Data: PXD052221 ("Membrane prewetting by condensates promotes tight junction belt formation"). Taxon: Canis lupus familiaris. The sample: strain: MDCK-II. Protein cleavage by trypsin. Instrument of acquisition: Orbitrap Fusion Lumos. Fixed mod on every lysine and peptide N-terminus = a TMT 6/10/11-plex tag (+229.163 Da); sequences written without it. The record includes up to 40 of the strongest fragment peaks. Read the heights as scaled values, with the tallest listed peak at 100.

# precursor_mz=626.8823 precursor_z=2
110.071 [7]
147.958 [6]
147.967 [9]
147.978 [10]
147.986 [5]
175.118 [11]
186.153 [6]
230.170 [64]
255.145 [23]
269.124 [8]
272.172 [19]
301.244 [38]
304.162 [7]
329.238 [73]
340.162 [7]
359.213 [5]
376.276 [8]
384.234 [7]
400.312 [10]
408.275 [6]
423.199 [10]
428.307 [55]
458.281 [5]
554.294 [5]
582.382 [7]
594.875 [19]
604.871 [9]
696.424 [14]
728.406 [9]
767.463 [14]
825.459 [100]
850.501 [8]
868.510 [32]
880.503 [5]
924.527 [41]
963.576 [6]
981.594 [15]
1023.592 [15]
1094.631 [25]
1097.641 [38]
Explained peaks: 175.118 is y1 +R, 272.172 is y2 +P, 728.406 is y7, 825.459 is y8 +P, 924.527 is y9 +V, 329.238 is b1 +V, 428.307 is b2 +V, 582.382 is b4 +PG, 696.424 is b5 +N, 767.463 is b6 +A, 868.510 is b7 +T, 981.594 is b8 +I, 255.145 is y2-NH3, 850.501 is b7-H2O, 963.576 is b8-H2O, 301.244 is a1, 400.312 is a2, 269.124 is PGN internal, 340.162 is PGNA internal, 554.294 is PGNATI internal, 230.170 is cleaved tag
Peptide matches:
1. VVPGNATIPR (0.99)
Modified residues: only the fixed ones
Error: -0.1 ppm
Cleavages seen: 9 of 9
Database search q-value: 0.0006
Protein match: KIAA1217 (KIAA1217, A0A8P0S9T5)
Neutral mass: 1251.750 Da
Cleavage: one end was not made by the enzyme
Residues whose order the peaks leave open: none